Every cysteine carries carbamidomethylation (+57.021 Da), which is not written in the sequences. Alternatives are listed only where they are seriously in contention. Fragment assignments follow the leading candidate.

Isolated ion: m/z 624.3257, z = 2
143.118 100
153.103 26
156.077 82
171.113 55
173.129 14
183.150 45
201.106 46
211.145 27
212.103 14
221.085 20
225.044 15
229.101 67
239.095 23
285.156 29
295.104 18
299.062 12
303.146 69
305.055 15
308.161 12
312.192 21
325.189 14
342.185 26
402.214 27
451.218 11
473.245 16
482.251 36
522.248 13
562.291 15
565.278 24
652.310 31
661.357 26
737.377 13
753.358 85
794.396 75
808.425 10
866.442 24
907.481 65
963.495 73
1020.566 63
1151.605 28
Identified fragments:
156.077	y1
303.146	y2
402.214	y3
565.278	y4
652.310	y5
753.358	y6
866.442	y7
963.495	y8
482.251	y8²⁺
171.113	b2
285.156	b3
473.245	y8-H2O²⁺
153.103	b2-H2O
143.118	a2
183.150	int. PL-CO
211.145	int. PL
212.103	int. NP
312.192	int. PLT
325.189	int. LNP
451.218	int. TSYV
562.291	int. PLTSY
661.357	int. PLTSYV
Proposed sequence: GLNPLTSYVFH (0.99)
Elemental formula: C59H86N14O16
Mass error: +1.8 ppm
Cleavages seen: 9 of 10
Source protein: Ephrin type-A receptor 4 (Epha4, Q03137)
Residues: 502-512
Measured neutral mass: 1246.637 Da

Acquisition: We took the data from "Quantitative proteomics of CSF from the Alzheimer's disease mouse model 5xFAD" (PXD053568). Sample species: Mus musculus. Recorded for this sample: material: cerebrospinal fluid. Protein digestion was performed with trypsin. Note that the data were acquired on Q Exactive HF with HCD fragmentation.